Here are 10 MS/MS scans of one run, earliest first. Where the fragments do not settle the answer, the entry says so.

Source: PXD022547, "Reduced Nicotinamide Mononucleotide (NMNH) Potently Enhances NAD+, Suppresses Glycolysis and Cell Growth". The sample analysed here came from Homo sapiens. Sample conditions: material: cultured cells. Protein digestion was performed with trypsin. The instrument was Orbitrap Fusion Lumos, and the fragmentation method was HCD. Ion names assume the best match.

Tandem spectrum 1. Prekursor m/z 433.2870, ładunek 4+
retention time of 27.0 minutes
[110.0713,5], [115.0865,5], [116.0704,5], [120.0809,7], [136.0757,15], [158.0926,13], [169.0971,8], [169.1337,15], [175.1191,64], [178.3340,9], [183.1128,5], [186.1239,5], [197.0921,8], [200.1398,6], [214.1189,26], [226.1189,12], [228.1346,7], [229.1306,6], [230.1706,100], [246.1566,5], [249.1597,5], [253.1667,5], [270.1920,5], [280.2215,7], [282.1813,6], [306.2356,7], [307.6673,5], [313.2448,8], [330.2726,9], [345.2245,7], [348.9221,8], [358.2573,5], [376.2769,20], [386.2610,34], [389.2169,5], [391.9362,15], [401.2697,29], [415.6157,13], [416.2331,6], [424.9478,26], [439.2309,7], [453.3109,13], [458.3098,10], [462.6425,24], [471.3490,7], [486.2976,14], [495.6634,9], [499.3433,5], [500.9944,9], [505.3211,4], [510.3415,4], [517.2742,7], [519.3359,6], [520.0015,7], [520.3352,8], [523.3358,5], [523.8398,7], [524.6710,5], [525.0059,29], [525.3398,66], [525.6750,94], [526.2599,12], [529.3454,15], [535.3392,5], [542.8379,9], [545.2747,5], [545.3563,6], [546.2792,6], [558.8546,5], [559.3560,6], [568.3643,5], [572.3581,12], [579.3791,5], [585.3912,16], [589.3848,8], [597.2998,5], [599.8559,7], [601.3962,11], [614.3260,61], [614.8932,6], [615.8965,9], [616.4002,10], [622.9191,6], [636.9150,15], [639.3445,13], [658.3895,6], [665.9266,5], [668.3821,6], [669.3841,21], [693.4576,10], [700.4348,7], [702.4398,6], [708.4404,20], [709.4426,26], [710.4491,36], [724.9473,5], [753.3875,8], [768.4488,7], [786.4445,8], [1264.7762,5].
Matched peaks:
175.1191	y1 +R
246.1566	y2 +A
345.2245	y3 +V
458.3098	y4 +L
529.3454	y5 +A
658.3895	y6 +E
786.4445	y7 +Q
572.3581	y8²⁺ +K(tmt)
358.2573	b3³⁺ +(tmt)-K(tmt)K(tmt)Q
601.3962	b4²⁺ +E
401.2697	b4³⁺
636.9150	b5²⁺ +A
424.9478	b5³⁺
693.4576	b6²⁺ +L
462.6425	b6³⁺
495.6634	b7³⁺ +V
519.3359	b8³⁺ +A
158.0926	y1-NH3
229.1306	y2-NH3
230.1706	whole tag
Match: (tmt)-K(tmt)K(tmt)QEALVAR
Assignment confidence: almost certain
Error: +0.4 ppm
Matched intensity: 29%
Bonds covered: 8 of 8
From protein: Spectrin alpha chain, non-erythrocytic 1 (SPTAN1, Q13813)
Organism: Homo sapiens
Order not shown by the fragments: none

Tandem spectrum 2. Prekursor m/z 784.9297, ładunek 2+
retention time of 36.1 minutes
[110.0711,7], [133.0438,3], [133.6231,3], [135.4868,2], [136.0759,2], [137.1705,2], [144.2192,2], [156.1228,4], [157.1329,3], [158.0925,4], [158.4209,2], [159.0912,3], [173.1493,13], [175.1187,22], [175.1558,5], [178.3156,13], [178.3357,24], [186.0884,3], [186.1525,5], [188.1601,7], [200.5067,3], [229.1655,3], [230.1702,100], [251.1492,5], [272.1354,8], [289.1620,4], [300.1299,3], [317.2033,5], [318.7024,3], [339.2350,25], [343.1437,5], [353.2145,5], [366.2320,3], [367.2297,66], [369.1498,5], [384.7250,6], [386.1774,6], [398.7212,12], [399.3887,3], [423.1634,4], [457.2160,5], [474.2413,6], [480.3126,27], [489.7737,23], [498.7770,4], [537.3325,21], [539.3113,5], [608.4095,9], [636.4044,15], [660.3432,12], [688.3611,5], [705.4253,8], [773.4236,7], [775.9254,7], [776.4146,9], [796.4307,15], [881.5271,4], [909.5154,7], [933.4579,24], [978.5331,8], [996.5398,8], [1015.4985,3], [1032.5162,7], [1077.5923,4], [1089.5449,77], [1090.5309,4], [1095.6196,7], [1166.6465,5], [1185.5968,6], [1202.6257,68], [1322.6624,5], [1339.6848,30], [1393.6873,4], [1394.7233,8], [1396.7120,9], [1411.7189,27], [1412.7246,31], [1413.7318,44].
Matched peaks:
175.1187	y1 +R
289.1620	y2 +N
474.2413	y4 +AN
660.3432	y6 +SV
773.4236	y7 +I
933.4579	y8 +C(cam)
1032.5162	y9 +V
1089.5449	y10 +G
1202.6257	y11 +I
367.2297	b1 +(tmt)-H
480.3126	b2 +I
537.3325	b3 +G
636.4044	b4 +V
796.4307	b5 +C(cam)
909.5154	b6 +I
996.5398	b7 +S
498.7770	b7²⁺
1095.6196	b8 +V
1166.6465	b9 +A
1394.7233	b11 +NN
158.0925	y1-NH3
272.1354	y2-NH3
386.1774	y3-NH3
457.2160	y4-NH3
1015.4985	y9-NH3
1185.5968	y11-NH3
978.5331	b7-H2O
489.7737	b7-H2O²⁺
1077.5923	b8-H2O
539.3113	b8-H2O²⁺
339.2350	a1
608.4095	a4
881.5271	a6
775.9254	precursor-H2O²⁺
776.4146	precursor-NH3²⁺
186.0884	internal AN
300.1299	internal ANN
110.0711	imm. H
133.0438	imm. C(cam)
230.1702	whole tag
Match: (tmt)-HIGVC(cam)ISVANNR
Assignment confidence: about even
Alternative assignments: (tmt)-HLGVC(cam)ISVANNR (less likely)

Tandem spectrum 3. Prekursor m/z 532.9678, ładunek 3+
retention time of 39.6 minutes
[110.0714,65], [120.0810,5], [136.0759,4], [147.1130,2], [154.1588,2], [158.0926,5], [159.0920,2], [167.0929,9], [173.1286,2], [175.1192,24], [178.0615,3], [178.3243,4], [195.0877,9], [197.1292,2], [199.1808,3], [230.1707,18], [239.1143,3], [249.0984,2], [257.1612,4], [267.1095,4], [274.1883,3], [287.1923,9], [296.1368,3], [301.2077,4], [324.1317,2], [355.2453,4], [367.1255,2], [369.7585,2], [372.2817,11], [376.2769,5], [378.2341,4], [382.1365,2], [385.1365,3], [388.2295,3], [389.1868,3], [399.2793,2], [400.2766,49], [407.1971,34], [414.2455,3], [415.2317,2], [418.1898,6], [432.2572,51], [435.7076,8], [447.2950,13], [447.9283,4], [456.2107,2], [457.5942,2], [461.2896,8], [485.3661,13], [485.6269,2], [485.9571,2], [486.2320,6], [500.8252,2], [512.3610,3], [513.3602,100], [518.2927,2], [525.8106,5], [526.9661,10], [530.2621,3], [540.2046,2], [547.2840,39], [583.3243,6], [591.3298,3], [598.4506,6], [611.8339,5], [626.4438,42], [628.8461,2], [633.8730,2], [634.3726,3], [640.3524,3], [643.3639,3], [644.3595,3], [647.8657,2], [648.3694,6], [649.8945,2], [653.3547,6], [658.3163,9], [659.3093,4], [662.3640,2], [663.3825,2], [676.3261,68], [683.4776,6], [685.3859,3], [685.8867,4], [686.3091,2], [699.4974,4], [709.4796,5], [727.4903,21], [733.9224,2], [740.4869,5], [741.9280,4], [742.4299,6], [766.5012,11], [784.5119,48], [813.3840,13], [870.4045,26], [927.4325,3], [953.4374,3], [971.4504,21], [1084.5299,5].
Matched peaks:
175.1192	y1 +R
274.1883	y2 +V
432.2572	y4 +GT
547.2840	y5 +D
676.3261	y6 +E
813.3840	y7 +H
407.1971	y7²⁺
870.4045	y8 +G
435.7076	y8²⁺
971.4504	y9 +T
486.2320	y9²⁺
1084.5299	y10 +L
287.1923	b1 +(tmt)-G
400.2766	b2 +L
513.3602	b3 +L
626.4438	b4 +L
727.4903	b5 +T
784.5119	b6 +G
461.2896	b7²⁺ +H
525.8106	b8²⁺ +E
583.3243	b9²⁺ +D
611.8339	b10²⁺ +G
662.3640	b11²⁺ +T
158.0926	y1-NH3
257.1612	y2-NH3
414.2455	y4-H2O
415.2317	y4-NH3
530.2621	y5-NH3
658.3163	y6-H2O
953.4374	y9-H2O
709.4796	b5-H2O
766.5012	b6-H2O
653.3547	b11-H2O²⁺
372.2817	a2
485.3661	a3
598.4506	a4
699.4974	a5
526.9661	precursor-H2O³⁺
167.0929	internal GH-CO
195.0877	internal GH
239.1143	internal HE-CO
249.0984	internal HE-H2O
267.1095	internal HE
296.1368	internal TGH
324.1317	internal GHE
382.1365	internal HED
110.0714	imm. H
230.1707	whole tag
Match: (tmt)-GLLLTGHEDGTVR
Assignment confidence: almost certain
Error: -1.2 ppm
Matched intensity: 83%
Bonds covered: 12 of 12
From protein: Lethal(2) giant larvae protein homolog 1 (LLGL1, Q15334)
Organism: Homo sapiens
Order not shown by the fragments: none

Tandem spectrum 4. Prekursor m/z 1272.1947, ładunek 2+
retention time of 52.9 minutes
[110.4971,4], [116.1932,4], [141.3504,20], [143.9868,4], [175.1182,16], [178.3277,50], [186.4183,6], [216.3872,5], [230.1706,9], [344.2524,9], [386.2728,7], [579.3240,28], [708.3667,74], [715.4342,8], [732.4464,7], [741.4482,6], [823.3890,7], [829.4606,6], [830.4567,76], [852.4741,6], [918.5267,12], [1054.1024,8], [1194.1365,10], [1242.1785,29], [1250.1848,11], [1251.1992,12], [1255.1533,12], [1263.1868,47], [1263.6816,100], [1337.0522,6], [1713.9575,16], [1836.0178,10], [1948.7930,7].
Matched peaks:
175.1182	y1 +R
579.3240	y5
708.3667	y6 +E
823.3890	y7 +D
1713.9575	y13
386.2728	b1 +(tmt)-R
715.4342	b4 +LSE
830.4567	b5 +D
1836.0178	b12
918.5267	b12²⁺
852.4741	b11-NH3²⁺
1263.1868	precursor-H2O²⁺
1263.6816	precursor-NH3²⁺
230.1706	whole tag
Match: (tmt)-RLSEDYGVLK(tmt)TDEGIAYR
Assignment confidence: highly likely
Error: -1.9 ppm
Matched intensity: 66%
Bonds covered: 7 of 17
From protein: Peroxiredoxin-2 (PRDX2, P32119)
Organism: Homo sapiens
Order not shown by the fragments: L2-E4, Y6-T11, G14-Y17

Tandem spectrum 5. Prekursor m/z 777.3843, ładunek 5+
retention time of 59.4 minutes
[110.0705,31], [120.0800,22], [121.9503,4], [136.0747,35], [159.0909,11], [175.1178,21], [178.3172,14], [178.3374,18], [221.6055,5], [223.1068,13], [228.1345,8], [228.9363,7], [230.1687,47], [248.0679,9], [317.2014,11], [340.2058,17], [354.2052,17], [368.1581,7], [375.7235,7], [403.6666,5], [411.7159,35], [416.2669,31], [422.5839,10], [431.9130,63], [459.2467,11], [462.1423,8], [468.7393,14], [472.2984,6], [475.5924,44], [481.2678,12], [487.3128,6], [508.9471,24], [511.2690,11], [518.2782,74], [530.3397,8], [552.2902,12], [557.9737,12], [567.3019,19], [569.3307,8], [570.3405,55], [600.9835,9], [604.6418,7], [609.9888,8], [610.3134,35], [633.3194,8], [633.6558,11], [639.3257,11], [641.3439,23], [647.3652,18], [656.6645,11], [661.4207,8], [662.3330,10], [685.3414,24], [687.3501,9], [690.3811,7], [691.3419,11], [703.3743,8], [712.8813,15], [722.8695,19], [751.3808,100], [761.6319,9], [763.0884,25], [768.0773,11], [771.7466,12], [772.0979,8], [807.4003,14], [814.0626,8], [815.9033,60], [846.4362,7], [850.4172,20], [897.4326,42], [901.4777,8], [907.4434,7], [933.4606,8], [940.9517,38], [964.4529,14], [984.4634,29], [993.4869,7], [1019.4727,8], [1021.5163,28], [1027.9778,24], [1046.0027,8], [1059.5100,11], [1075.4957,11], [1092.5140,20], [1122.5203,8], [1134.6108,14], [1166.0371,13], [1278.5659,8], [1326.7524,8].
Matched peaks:
175.1178	y1 +R
661.4207	y3 +K(tmt)E
1021.5163	y6 +AC(cam)E
511.2690	y6²⁺
1134.6108	y7 +L
641.3439	y8²⁺ +F
722.8695	y9²⁺ +Y
751.3808	y10²⁺ +G
815.9033	y11²⁺ +E
897.4326	y12²⁺ +Y
940.9517	y13²⁺ +S
984.4634	y14²⁺ +S
1027.9778	y15²⁺ +S
1092.5140	y16²⁺ +E
1166.0371	y17²⁺ +F
1059.5100	y22³⁺
317.2014	b1 +(tmt)-S
416.2669	b2 +V
570.3405	b4 +PG
354.2052	b5²⁺ +H
411.7159	b6²⁺ +D
468.7393	b7²⁺ +N
647.3652	b8²⁺ +K(tmt)
431.9130	b8³⁺
712.8813	b9²⁺ +M
475.5924	b9³⁺
518.2782	b10³⁺ +Q
567.3019	b11³⁺ +F
610.3134	b12³⁺ +E
639.3257	b13³⁺ +S
933.4606	y5-NH3
807.4003	y11-NH3²⁺
1019.4727	y15-NH3²⁺
993.4869	b14-NH3²⁺
368.1581	internal GYF
110.0705	imm. H
120.0800	imm. F
136.0747	imm. Y
230.1687	whole tag
Match: (tmt)-SVPGHDNK(tmt)MQFESSSYEGYFLAC(cam)EK(tmt)ER
Assignment confidence: almost certain
Error: -2.8 ppm
Matched intensity: 67%
Bonds covered: 22 of 26
From protein: Interleukin-18 (IL18, Q14116)
Organism: Homo sapiens
Order not shown by the fragments: P3-G4, A22-E24, K25-E26

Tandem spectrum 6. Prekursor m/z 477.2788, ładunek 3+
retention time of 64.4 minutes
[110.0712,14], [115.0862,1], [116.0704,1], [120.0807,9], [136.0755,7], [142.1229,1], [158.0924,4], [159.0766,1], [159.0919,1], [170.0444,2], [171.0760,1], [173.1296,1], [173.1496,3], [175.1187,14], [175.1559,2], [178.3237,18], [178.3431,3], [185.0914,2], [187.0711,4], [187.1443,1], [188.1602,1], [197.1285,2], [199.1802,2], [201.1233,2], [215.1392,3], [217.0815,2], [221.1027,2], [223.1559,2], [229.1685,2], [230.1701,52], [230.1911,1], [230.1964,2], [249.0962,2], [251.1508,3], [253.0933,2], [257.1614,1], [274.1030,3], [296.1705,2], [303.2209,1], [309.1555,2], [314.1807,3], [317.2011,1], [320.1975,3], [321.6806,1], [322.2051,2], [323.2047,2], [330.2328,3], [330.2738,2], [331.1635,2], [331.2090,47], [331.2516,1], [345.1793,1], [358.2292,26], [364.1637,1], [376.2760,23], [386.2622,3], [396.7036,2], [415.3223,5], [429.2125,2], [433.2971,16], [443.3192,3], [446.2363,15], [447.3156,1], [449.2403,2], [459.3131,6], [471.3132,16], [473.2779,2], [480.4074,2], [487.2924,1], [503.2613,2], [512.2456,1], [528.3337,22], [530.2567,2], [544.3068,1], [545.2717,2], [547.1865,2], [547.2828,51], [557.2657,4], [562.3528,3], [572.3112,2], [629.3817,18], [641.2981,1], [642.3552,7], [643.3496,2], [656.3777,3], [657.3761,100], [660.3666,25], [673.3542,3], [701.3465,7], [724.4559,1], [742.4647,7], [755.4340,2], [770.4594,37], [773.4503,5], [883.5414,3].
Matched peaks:
175.1187	y1 +R
331.2090	y3 +GV
446.2363	y4 +D
547.2828	y5 +T
660.3666	y6 +L
773.4503	y7 +L
358.2292	b1 +(tmt)-Q
471.3132	b2 +L
528.3337	b3 +G
657.3761	b4 +E
770.4594	b5 +L
883.5414	b6 +L
158.0924	y1-NH3
257.1614	y2-NH3
314.1807	y3-NH3
429.2125	y4-NH3
530.2567	y5-NH3
642.3552	y6-H2O
321.6806	y6-H2O²⁺
755.4340	y7-H2O
330.2328	a1
443.3192	a2
629.3817	a4
742.4647	a5
159.0766	internal GE-CO
187.0711	internal GE
187.1443	internal LT-CO
197.1285	internal LT-H2O
215.1392	internal LT
217.0815	internal TD
274.1030	internal TDG
230.1701	whole tag
Match: (tmt)-QLGELLTDGVR
Assignment confidence: almost certain
Error: +0.4 ppm
Matched intensity: 70%
Bonds covered: 9 of 10
From protein: Interferon regulatory factor 2-binding protein 1 (IRF2BP1, Q8IU81)
Organism: Homo sapiens
Order not shown by the fragments: G9-V10

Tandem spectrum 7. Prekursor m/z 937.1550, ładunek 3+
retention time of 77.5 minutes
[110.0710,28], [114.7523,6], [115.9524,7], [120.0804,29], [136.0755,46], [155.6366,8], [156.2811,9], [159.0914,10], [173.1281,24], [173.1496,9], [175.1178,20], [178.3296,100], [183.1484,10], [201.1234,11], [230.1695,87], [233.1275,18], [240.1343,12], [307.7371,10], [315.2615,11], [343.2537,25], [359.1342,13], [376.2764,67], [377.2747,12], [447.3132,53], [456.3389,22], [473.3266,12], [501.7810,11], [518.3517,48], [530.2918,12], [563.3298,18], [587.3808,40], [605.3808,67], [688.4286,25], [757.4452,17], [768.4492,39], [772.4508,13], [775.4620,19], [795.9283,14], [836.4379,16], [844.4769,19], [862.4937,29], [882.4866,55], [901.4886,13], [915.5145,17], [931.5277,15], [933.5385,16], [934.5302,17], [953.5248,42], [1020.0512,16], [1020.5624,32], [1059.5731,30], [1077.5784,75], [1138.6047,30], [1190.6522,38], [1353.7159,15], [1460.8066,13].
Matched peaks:
376.2764	y1 +K(tmt)
447.3132	y2 +A
518.3517	y3 +A
605.3808	y4 +S
768.4492	y5 +Y
882.4866	y6 +N
953.5248	y7 +A
1138.6047	y9 +GQ
343.2537	b1 +(tmt)-I
456.3389	b2 +I
587.3808	b3 +M
688.4286	b4 +T
775.4620	b5 +S
862.4937	b6 +S
933.5385	b7 +A
1020.5624	b8 +S
1077.5784	b9 +G
1190.6522	b10 +I
1353.7159	b11 +Y
757.4452	b5-H2O
844.4769	b6-H2O
915.5145	b7-H2O
1059.5731	b9-H2O
315.2615	a1
120.0804	imm. F
136.0755	imm. Y
230.1695	whole tag
Match: (tmt)-IIMTSSASGIYGNFGQANYSAAK(tmt)
Assignment confidence: almost certain
Error: -3.2 ppm
Matched intensity: 68%
Bonds covered: 19 of 22
From protein: Peroxisomal multifunctional enzyme type 2 (HSD17B4, P51659)
Organism: Homo sapiens
Order not shown by the fragments: G12-F14, G15-Q16

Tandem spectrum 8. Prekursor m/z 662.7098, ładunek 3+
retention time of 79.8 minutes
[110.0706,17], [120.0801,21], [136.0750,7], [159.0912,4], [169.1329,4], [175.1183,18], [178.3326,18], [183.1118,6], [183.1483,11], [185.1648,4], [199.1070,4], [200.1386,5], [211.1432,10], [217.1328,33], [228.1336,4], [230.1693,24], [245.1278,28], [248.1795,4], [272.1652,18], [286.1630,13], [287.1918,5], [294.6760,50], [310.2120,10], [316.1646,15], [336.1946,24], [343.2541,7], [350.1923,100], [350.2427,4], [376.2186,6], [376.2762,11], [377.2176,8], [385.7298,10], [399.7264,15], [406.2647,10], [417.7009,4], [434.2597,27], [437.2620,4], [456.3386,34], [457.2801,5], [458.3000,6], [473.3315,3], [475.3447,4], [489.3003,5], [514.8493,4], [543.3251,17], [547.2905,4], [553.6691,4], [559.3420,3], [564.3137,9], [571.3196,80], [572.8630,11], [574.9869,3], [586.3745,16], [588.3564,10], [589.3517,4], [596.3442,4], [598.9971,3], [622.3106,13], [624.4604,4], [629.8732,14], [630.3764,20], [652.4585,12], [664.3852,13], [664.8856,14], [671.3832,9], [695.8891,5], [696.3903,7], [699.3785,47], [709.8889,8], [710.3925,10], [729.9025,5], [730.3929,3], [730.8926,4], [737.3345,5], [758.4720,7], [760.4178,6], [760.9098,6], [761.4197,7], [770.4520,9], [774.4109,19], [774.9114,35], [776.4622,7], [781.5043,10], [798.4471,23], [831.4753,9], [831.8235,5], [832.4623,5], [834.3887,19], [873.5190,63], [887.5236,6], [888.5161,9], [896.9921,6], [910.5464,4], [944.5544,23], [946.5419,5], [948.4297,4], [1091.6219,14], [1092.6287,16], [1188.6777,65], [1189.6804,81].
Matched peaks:
175.1183	y1 +R
564.3137	y4 +FIE
776.4622	y6 +IV
873.5190	y7 +P
437.2620	y7²⁺
944.5544	y8 +A
1091.6219	y9 +F
1188.6777	y10 +P
287.1918	b1 +(tmt)-G
434.2597	b2 +F
571.3196	b3 +H
286.1630	b3²⁺
699.3785	b4 +Q
350.1923	b4²⁺
798.4471	b5 +V
399.7264	b5²⁺
547.2905	y4-NH3
406.2647	a2
543.3251	a3
671.3832	a4
770.4520	a5
183.1483	internal PI-CO
200.1386	internal QV-CO
211.1432	internal PI
217.1328	internal PF-CO
228.1336	internal QV
245.1278	internal PF
310.2120	internal PIV
316.1646	internal PFA
457.2801	internal PIVF
110.0706	imm. H
120.0801	imm. F
230.1693	whole tag
1092.6287	y9 isotope
1189.6804	y10 isotope
Match: (tmt)-GFHQVPFAPIVFIER
Assignment confidence: almost certain
Error: -0.7 ppm
Matched intensity: 58%
Bonds covered: 11 of 14
From protein: Glutamine--tRNA ligase (QARS1, P47897)
Organism: Homo sapiens
Order not shown by the fragments: I10-V11, F12-E14

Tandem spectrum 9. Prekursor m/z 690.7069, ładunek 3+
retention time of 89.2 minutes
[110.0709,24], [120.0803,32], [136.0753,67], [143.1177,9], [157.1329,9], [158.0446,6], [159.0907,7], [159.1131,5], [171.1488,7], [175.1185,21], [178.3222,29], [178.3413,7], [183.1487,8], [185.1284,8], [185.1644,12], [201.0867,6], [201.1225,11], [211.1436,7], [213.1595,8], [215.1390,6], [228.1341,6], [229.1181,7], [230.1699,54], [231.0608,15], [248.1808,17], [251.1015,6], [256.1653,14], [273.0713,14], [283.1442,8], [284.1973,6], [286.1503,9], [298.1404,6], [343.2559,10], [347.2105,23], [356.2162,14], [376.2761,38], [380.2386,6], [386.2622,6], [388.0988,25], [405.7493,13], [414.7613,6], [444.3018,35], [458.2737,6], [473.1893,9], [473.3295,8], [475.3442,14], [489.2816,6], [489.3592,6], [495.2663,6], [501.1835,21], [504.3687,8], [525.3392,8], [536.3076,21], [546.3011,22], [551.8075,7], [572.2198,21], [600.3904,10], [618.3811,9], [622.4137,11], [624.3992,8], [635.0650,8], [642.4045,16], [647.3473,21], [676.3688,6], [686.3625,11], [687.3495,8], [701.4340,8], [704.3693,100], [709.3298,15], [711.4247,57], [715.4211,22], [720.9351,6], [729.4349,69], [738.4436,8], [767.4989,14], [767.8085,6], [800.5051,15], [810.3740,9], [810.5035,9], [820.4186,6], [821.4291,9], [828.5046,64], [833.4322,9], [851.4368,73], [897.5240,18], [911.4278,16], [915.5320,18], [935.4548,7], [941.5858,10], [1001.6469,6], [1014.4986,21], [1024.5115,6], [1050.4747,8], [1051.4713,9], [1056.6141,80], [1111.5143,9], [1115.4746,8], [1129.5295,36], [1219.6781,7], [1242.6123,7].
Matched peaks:
175.1185	y1 +R
489.2816	y4 +SVQ
546.3011	y5 +G
647.3473	y6 +T
704.3693	y7 +G
851.4368	y8 +F
1014.4986	y9 +Y
1129.5295	y10 +D
1242.6123	y11 +L
343.2559	b1 +(tmt)-L
444.3018	b2 +T
642.4045	b4 +PT
729.4349	b5 +S
828.5046	b6 +V
941.5858	b7 +L
1056.6141	b8 +D
1219.6781	b9 +Y
286.1503	y2-NH3
686.3625	y7-H2O
687.3495	y7-NH3
833.4322	y8-H2O
1111.5143	y10-H2O
711.4247	b5-H2O
800.5051	a6
185.1644	internal VL-CO
201.1225	internal LD-CO
213.1595	internal VL
228.1341	internal VQ
229.1181	internal LD
120.0803	imm. F
136.0753	imm. Y
230.1699	whole tag
Match: (tmt)-LTPTSVLDYFGTGSVQR
Assignment confidence: almost certain
Error: -0.4 ppm
Matched intensity: 55%
Bonds covered: 13 of 16
From protein: Replication factor C subunit 1 (RFC1, P35251)
Organism: Homo sapiens
Order not shown by the fragments: P3-T4, S14-Q16

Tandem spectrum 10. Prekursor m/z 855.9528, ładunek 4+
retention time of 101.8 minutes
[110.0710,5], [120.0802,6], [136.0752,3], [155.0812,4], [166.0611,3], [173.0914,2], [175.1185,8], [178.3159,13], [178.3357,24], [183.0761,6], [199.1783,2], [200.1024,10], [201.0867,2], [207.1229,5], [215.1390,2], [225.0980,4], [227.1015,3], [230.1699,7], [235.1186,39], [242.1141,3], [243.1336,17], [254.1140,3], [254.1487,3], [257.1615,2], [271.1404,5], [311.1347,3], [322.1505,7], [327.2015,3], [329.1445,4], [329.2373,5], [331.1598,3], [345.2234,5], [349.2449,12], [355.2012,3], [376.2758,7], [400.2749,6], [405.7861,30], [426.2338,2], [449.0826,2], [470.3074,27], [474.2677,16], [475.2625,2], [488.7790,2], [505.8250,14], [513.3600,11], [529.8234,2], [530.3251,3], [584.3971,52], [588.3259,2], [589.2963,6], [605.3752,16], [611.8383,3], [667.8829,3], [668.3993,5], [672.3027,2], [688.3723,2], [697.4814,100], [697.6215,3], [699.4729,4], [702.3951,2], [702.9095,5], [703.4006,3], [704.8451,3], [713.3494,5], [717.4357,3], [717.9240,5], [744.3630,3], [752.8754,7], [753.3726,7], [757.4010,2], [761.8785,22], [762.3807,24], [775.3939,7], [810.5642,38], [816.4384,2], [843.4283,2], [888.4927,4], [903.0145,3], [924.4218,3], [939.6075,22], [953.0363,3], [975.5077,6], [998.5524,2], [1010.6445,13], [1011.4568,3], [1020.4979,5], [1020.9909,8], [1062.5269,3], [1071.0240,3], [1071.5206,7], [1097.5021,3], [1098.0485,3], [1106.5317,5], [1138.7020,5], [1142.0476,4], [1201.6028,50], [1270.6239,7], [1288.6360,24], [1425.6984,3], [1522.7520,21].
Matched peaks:
175.1185	y1 +R
345.2234	y3 +AV
474.2677	y4 +E
589.2963	y5 +D
775.3939	y7 +SV
975.5077	y9 +SL
1201.6028	y11 +PE
1288.6360	y12 +S
1425.6984	y13 +H
713.3494	y13²⁺
1522.7520	y14 +P
761.8785	y14²⁺
1020.4979	y19²⁺
1071.0240	y20²⁺ +T
1106.5317	y21²⁺ +A
1142.0476	y22²⁺ +A
329.2373	b1 +(tmt)-V
400.2749	b2 +A
513.3600	b3 +L
584.3971	b4 +A
697.4814	b5 +L
810.5642	b6 +L
939.6075	b7 +E
1010.6445	b8 +A
1138.7020	b9 +Q
257.1615	y2-NH3
1270.6239	y12-H2O
704.8451	y13-NH3²⁺
752.8754	y14-H2O²⁺
753.3726	y14-NH3²⁺
155.0812	internal AT-H2O
173.0914	internal AT
183.0761	internal EA-H2O
200.1024	internal AQ
201.0867	internal EA
207.1229	internal PH-CO
215.1390	internal TI
225.0980	internal HS
227.1015	internal PE
235.1186	internal PH
243.1336	internal LE
271.1404	internal AQA
311.1347	internal EAQ-H2O
322.1505	internal PHS
329.1445	internal EAQ
331.1598	internal ATGT
110.0710	imm. H
230.1699	whole tag
762.3807	y14²⁺ isotope
1020.9909	y19²⁺ isotope
Match: (tmt)-VALALLEAQAATGTIMDPHSPESLSVDEAVR
Assignment confidence: almost certain
Error: +0.3 ppm
Matched intensity: 70%
Bonds covered: 22 of 30
From protein: Epiplakin (EPPK1, P58107)
Organism: Homo sapiens
Order not shown by the fragments: G13-D17, P21-E22, S23-L24, S25-V26, A29-V30